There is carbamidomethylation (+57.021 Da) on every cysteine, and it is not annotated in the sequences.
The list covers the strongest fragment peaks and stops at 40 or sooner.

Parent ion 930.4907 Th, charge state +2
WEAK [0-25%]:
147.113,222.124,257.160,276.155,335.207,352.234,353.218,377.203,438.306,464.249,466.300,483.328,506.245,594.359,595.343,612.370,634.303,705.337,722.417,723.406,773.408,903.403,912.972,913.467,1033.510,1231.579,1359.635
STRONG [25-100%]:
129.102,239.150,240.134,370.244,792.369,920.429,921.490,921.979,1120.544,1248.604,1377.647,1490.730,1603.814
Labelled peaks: 921.979: prec-NH3(2+), 921.490: prec-H2O(2+), 1377.647: y12, 1120.544: y10, 240.134: b2-NH3, 370.244: b3, 239.150: b2-H2O, 792.369: y7, 1490.730: y13, 129.102: y1-H2O, 1248.604: y11, 920.429: y8, 1603.814: y14, 353.218: b3-NH3, 377.203: y3, 1033.510: y9, 1231.579: y11-NH3, 705.337: y6, 903.403: y8-NH3, 466.300: b4-NH3, 506.245: y4, 147.113: y1, 634.303: y5, 257.160: b2, 594.359: b5-H2O, 595.343: b5-NH3, 722.417: b6-H2O, 352.234: b3-H2O, 483.328: b4, 723.406: b6-NH3, 1359.635: y12-H2O, 612.370: b5, 276.155: y2
Peptide matches:
- QKLLEQSIQSAQETEK | very strong
Modified residues: none | Molecular formula: C78H134N22O30 | Precursor error: +1.7 ppm | Share of listed intensity explained: 90% | Taxon: Homo sapiens | Measured neutral mass: 1858.967 Da

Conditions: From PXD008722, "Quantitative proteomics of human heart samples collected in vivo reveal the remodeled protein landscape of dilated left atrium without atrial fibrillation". Source organism: Homo sapiens. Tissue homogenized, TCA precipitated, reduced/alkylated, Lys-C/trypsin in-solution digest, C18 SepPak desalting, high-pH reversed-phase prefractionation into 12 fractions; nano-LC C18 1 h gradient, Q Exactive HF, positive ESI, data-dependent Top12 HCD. The sample: material: right atrium biopsy; clinical group: mitral valve regurgitation; fraction: 1. Proteins were digested with trypsin. Spectra were acquired by HCD fragmentation.